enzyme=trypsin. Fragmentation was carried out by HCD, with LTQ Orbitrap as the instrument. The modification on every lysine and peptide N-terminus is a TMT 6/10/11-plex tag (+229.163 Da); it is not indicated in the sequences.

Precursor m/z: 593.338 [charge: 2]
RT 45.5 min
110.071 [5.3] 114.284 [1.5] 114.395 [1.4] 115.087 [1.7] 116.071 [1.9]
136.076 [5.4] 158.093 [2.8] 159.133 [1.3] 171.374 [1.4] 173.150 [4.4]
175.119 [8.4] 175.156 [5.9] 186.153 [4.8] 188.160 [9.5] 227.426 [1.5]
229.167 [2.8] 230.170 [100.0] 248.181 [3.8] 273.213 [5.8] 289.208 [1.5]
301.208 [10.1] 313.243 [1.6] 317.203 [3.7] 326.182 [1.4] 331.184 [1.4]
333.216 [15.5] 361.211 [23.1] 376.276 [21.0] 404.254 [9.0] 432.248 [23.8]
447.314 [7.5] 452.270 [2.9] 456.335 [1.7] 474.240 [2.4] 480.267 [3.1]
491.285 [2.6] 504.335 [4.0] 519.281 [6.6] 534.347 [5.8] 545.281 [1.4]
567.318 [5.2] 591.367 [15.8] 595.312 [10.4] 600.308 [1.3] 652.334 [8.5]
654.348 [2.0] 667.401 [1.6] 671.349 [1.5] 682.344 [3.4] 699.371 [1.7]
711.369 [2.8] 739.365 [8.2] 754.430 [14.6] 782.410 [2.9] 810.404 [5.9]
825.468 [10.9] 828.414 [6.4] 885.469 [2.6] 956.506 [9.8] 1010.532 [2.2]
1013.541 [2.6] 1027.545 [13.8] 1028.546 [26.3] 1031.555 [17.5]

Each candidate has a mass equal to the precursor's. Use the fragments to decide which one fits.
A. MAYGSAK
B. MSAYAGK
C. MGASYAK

Answer: A, MAYGSAK. Ion types: b and y; matched: 12 for A, 8 for B and 6 for C.

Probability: 99%
Peaks accounted for: [(136.076, "Imm-Y"), (230.170, "whole tag"), (333.216, "a1+"), (361.211, "b1+"), (376.276, "y1+"), (404.254, "a2+"), (432.248, "b2+"), (447.314, "y2+"), (534.347, "y3+"), (567.318, "a3+"), (591.367, "y4+"), (595.312, "b3+"), (652.334, "b4+"), (711.369, "a5+"), (739.365, "b5+"), (754.430, "y5+"), (782.410, "a6+"), (810.404, "b6+"), (825.468, "y6+")]